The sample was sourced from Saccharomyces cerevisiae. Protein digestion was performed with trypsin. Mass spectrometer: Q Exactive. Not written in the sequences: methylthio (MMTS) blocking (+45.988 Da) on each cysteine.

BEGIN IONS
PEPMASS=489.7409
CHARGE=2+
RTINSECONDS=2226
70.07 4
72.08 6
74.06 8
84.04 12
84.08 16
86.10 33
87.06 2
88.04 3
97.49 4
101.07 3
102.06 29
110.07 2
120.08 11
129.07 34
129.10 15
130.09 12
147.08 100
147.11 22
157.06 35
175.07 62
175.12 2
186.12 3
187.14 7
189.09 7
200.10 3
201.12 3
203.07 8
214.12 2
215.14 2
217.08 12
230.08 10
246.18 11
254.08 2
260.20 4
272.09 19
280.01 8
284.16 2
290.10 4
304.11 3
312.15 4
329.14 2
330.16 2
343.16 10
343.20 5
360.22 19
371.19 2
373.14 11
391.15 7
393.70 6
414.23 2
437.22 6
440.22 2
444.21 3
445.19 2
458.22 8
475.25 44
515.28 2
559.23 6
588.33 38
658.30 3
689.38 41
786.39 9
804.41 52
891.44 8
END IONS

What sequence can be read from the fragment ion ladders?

Precursor neutral mass is 977.467 Da (m/z 489.7409, charge state 2+).

Stepping through the y ions from the C-terminus, beginning from water plus a proton (19.018):
y1 147.11: +128.09 = K
y2 246.18: +99.07 = V
y3 360.22: +114.04 = N
y4 475.25: +115.03 = D
y5 588.33: +113.08 = L/I
y6 689.38: +101.05 = T
y7 804.41: +115.03 = D
y8 891.44: +87.03 = S
What is left from the last y ion to MH+: 87.03 = S

b series, read from the N-terminus, beginning at a proton (1.007):
b2 175.07: +174.06 = possibly S + S
b3 290.10: +115.03 = D
b4 391.15: +101.05 = T

The match is SSDTIDNVK (calculated mass 977.467 Da). These steps cannot tell L from I.

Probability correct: 99%
Fragment assignments:
72.08,immonium V
74.06,immonium T
84.08,immonium K-NH3
86.10,immonium L/I
87.06,immonium N
88.04,immonium D
129.10,y1-H2O+
130.09,y1-NH3+
147.08,a2+
147.11,y1+
157.06,b2-H2O+
175.07,b2+
186.12,internal-NV-CO
187.14,internal-TI-CO
189.09,internal-DT-CO
203.07,internal-SD
214.12,internal-NV
215.14,internal-TI
217.08,internal-DT
230.08,internal-DN
246.18,y2+
272.09,b3-H2O+
290.10,b3+
304.11,internal-SDT
312.15,internal-DTI-H2O
329.14,internal-DNV
330.16,internal-DTI
343.16,internal-IDN
343.20,y3-NH3+
360.22,y3+
373.14,b4-H2O+
391.15,b4+
393.70,y7-H2O++
437.22,y8-H2O++
444.21,internal-TIDN
445.19,internal-DTID
458.22,y4-NH3+
475.25,y4+
588.33,y5+
689.38,y6+
786.39,y7-H2O+
804.41,y7+
891.44,y8+